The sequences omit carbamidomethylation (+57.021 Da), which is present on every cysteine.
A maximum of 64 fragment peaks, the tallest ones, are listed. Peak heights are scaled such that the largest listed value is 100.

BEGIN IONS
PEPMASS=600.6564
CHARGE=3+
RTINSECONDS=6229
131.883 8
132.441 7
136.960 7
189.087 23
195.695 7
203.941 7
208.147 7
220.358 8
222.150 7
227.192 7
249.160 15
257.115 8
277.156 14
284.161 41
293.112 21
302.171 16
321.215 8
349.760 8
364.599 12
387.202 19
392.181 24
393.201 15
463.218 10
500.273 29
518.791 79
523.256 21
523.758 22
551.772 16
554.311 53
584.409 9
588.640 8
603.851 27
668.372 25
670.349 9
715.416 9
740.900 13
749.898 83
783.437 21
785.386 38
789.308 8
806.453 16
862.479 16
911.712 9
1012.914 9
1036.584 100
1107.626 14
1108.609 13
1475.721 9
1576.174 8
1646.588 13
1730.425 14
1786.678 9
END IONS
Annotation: b2 = 189.087, internal IY-CO = 249.160, internal IY = 277.156, b3-H2O = 284.161, internal YE = 293.112, b3 = 302.171, internal YEV = 392.181, internal YEVA = 463.218, y9++ = 518.791, y10++ = 554.311, y11++ = 603.851, y12++ = 668.372, y5 = 670.349, y13-H2O++ = 740.900, y13++ = 749.898, y6 = 783.437, y14++ = 806.453, y9 = 1036.584, y10 = 1107.626
Proposed peptides:
- STIYEVAPGVLTKHGK[Succinyl], fair
- STIYEVAPGVLTK[Succinyl]HGK, speculative
The fragments leave the site open.
Observed mass: 1798.947 Da

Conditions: Species: Saccharomyces cerevisiae. Experimental condition: material: mitochondria (mitoplasts); genotype: wild type; extract: anti-succinyllysine enrichment. enzyme=trypsin. Instrument: LTQ Orbitrap Elite; fragmentation: HCD.